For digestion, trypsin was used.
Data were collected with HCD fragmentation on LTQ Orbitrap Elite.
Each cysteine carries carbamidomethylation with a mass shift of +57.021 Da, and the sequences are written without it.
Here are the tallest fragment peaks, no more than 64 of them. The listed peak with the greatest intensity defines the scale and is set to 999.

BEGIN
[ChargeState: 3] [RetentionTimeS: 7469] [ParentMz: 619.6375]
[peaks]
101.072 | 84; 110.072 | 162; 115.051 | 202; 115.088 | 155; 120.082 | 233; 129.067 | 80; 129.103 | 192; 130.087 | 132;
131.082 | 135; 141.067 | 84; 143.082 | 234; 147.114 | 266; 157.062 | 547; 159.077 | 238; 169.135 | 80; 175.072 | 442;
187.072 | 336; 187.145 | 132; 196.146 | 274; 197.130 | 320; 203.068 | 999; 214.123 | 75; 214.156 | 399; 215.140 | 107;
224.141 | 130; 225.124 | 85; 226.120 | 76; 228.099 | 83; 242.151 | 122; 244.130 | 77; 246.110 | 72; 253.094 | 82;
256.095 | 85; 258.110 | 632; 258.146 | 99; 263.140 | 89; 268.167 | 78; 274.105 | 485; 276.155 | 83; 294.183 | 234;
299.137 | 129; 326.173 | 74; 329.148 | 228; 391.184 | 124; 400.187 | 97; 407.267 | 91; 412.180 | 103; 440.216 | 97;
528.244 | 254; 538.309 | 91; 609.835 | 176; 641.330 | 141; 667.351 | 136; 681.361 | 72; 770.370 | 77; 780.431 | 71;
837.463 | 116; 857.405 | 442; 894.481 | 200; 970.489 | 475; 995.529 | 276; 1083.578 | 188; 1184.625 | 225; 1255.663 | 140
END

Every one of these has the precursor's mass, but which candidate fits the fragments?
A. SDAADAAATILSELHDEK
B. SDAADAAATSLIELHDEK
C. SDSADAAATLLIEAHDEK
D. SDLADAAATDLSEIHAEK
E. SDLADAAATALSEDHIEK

Answer: A, SDAADAAATILSELHDEK.

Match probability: 0.99
Ion assignments: 110.07 [imm H], 129.10 [y1-18], 130.09 [y1-17], 147.11 [y1], 175.07 [a2], 203.07 [b2], 226.12 [AAT-18 internal], 244.13 [AAT internal], 246.11 [a3], 256.10 [b3-18], 258.11 [DAA internal], 258.15 [y2-18], 274.11 [b3], 276.16 [y2], 329.15 [AADA internal], 391.18 [y3], 528.24 [y4], 641.33 [y5], 770.37 [y6], 857.41 [y7], 970.49 [y8], 1083.58 [y9], 1184.63 [y10], 1255.66 [y11]
Probably co-isolated: QLTGGIEMLFK, charge 2, m/z 618.84; its peaks: 242.15 [b2], 294.18 [y2], 407.27 [y3], 538.31 [y4], 667.35 [y5], 837.46 [y7], 894.48 [y8], 995.53 [y9]